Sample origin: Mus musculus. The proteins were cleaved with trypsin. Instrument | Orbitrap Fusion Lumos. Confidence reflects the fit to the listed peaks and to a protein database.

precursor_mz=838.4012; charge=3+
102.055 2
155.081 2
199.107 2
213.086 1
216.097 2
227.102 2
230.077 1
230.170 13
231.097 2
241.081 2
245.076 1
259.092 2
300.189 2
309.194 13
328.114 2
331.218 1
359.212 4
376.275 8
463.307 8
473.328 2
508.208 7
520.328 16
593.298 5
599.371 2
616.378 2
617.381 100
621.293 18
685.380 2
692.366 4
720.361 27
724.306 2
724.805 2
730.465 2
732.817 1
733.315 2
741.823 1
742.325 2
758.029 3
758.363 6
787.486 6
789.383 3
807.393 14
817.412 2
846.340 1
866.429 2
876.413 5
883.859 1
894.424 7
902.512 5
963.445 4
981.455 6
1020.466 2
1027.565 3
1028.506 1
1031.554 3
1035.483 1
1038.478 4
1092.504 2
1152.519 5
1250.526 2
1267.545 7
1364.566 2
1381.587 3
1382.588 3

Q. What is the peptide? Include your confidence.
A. [TMT6plex]-EC[Methylthio]LVSSSGNDNTEN[Deamidated]GLPGSK[TMT6plex]
Reliability: firm, 99%

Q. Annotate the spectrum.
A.
102.055 → Imm-E
155.081 → int PG
213.086 → int TE-H2O
216.097 → int NT
230.077 → int ND
230.170 → tag ion
231.097 → int TE
245.076 → int EN[Deamidated]
300.189 → y4-H2O(2+)
309.194 → y4(2+)
331.218 → a1
359.212 → b1
376.275 → y1
463.307 → y2
508.208 → b2
520.328 → y3
593.298 → a3
599.371 → y4-H2O
617.381 → y4
621.293 → b3
692.366 → a4
720.361 → b4
730.465 → y5
758.363 → y13-NH3(2+)
787.486 → y6
789.383 → b5-H2O
807.393 → b5
866.429 → a6
876.413 → b6-H2O
894.424 → b6
902.512 → y7
963.445 → b7-H2O
981.455 → b7
1020.466 → b8-H2O
1031.554 → y8
1038.478 → b8
1152.519 → b9
1250.526 → b10-NH3
1267.545 → b10
1364.566 → b11-NH3
1381.587 → b11
1382.588 → b11 13C

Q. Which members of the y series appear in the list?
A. y1, y2, y3, y4, y5, y6, y7 and y8.

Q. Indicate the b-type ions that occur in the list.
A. b1, b2, b3, b4, b5, b6, b7, b8, b9, b10 and b11.

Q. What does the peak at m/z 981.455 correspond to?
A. The m/z 981.455 peak is b7, meaning the first 7 residues (ECLVSSS), charge 1+.